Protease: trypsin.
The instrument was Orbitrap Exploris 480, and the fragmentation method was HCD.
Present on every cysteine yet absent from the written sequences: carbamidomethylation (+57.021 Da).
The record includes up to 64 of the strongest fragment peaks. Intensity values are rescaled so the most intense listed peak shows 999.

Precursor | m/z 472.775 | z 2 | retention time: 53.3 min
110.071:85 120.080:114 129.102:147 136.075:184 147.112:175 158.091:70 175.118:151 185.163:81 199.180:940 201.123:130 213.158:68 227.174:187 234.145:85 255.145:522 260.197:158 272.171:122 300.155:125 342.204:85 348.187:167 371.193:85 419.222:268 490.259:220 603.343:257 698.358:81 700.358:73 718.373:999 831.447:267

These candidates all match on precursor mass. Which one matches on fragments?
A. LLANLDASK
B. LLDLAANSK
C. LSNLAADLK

B, which is LLDLAANSK. Match counts for b and y ions: 5 for A, 10 for B and 4 for C.

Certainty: firm, 99%
Peak identities: 129.102 (y1-18), 147.112 (y1), 199.180 (a2), 227.174 (b2), 234.145 (y2), 300.155 (int. DLA), 342.204 (b3), 348.187 (y3), 371.193 (int. DLAA), 419.222 (y4), 490.259 (y5), 603.343 (y6), 700.358 (y7-18), 718.373 (y7), 831.447 (y8)